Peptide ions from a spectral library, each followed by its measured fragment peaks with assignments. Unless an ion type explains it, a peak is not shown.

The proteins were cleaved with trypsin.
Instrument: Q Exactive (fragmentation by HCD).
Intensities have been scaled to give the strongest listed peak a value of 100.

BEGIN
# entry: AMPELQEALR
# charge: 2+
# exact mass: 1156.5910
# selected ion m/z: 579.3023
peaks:
84.045; 6 (E-H2O immonium)
86.097; 52 (L/I immonium)
101.071; 7 (Q immonium)
102.055; 7 (E immonium)
175.089; 23 (a(2))
175.118; 16 (y(1))
199.107; 12 (internal-PE-CO)
203.083; 7 (b(2))
227.101; 23 (internal-PE)
288.201; 5 (y(2))
340.185; 7 (internal-PEL)
469.258; 6 (y(8)-H2O²⁺)
478.262; 100 (y(8)²⁺)
488.281; 6 (y(4))
616.335; 12 (y(5))
729.423; 28 (y(6))
858.463; 13 (y(7))
955.516; 37 (y(8))
END
Conf.: very high

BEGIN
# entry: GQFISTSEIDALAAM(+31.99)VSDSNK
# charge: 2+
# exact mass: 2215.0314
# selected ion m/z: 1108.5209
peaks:
169.060; 9 (b(2)-NH3)
186.087; 60 (b(2))
261.157; 12 (y(2))
333.154; 100 (b(3))
348.187; 18 (y(3))
418.244; 15 (a(4))
446.238; 19 (b(4))
463.213; 11 (y(4))
533.273; 11 (b(5))
550.244; 33 (y(5))
616.303; 6 (b(6)-H2O)
634.319; 7 (b(6))
649.312; 22 (y(6))
703.338; 5 (b(7)-H2O)
812.341; 24 (y(7))
832.378; 7 (b(8)-H2O)
833.368; 6 (b(8)-NH3)
850.389; 8 (b(8))
883.378; 53 (y(8))
945.464; 5 (b(9)-H2O)
954.415; 75 (y(9))
963.475; 7 (b(9))
1067.499; 32 (y(10))
1078.505; 6 (b(10))
1131.535; 5 (b(11)-H2O)
1138.536; 35 (y(11))
1149.543; 6 (b(11))
1253.563; 68 (y(12))
1262.609; 5 (b(12))
1366.645; 46 (y(13))
1495.685; 25 (y(14))
1582.722; 41 (y(15))
1683.768; 30 (y(16))
1752.796; 6 (y(17)-H2O)
1770.797; 72 (y(17))
1883.872; 10 (y(18))
END
Conf.: high

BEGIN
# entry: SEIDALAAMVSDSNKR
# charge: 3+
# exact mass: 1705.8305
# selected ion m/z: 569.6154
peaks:
175.118; 60 (y(1))
189.086; 87 (a(2))
199.070; 14 (b(2)-H2O)
217.081; 100 (b(2))
256.164; 16 (internal-ALA)
300.154; 78 (internal-IDA)
371.191; 35 (internal-DALA)
504.285; 25 (y(4))
539.768; 24 (y(10)²⁺)
596.313; 18 (y(11)²⁺)
619.314; 27 (y(5))
631.825; 19 (y(12)²⁺)
689.340; 49 (y(13)²⁺)
706.345; 74 (y(6))
745.882; 41 (y(14)²⁺)
805.411; 62 (y(7))
936.453; 41 (y(8))
1007.489; 42 (y(9))
1078.525; 31 (y(10))
END
Conf.: very high

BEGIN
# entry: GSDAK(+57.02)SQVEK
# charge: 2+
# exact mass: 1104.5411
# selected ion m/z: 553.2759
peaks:
84.045; 8 (E-H2O immonium)
84.081; 45 (K-NH3 immonium)
101.071; 7 (Q immonium)
102.055; 13 (E immonium)
117.065; 16 (a(2))
129.102; 83 (y(1)-H2O)
130.086; 43 (y(1)-NH3)
145.061; 15 (b(2))
147.112; 100 (y(1))
201.123; 8 (internal-VE-CO)
229.117; 6 (internal-VE)
242.076; 21 (b(3)-H2O)
258.143; 29 (y(2)-H2O)
260.087; 25 (b(3))
276.153; 24 (y(2))
375.222; 12 (y(3))
423.736; 95 (y(7)²⁺)
481.250; 36 (y(8)²⁺)
524.765; 21 (y(9)²⁺)
544.271; 62 (prec-H2O²⁺)
590.310; 57 (y(5))
731.327; 19 (b(7))
775.426; 29 (y(6))
830.396; 18 (b(8))
959.439; 15 (b(9))
961.492; 13 (y(8))
END
Conf.: high